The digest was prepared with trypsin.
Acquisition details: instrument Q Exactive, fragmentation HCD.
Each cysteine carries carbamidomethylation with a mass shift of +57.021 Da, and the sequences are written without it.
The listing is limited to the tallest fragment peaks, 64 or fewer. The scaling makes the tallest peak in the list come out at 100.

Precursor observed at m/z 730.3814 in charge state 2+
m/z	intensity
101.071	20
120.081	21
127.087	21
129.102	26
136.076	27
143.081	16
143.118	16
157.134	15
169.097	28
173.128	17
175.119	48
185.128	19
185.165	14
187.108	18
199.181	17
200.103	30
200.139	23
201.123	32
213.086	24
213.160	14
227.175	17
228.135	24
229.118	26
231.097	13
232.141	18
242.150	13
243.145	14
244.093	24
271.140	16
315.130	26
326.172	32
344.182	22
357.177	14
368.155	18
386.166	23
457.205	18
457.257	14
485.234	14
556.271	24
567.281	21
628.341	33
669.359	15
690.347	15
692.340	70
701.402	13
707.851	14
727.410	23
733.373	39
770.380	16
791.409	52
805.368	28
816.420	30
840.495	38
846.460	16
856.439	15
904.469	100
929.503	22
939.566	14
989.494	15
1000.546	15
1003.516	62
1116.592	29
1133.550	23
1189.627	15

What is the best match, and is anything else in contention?
AAGADAVLVGEALM[Oxidation]R, 99%

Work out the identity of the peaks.
143.081,b2
175.119,y1
200.103,b3
243.145,a4
244.093,internal-GAD
271.140,b4
315.130,internal-AGAD
357.177,internal-ADAV
368.155,b5-H2O
386.166,b5
457.205,b6
556.271,b7
628.341,y6-CH4SO
669.359,b8
692.340,y6
727.410,y7-CH4SO
791.409,y7
840.495,y8-CH4SO
939.566,y9-CH4SO
1189.627,y11

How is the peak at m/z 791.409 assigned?
The peak at m/z 791.409 is y7: the last 7 residues (VGEALMR), charge 1+.

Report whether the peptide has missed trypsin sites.
None present.

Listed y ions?
y1, y6, y7 and y11.

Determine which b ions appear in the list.
b2, b3, b4, b5, b6, b7 and b8.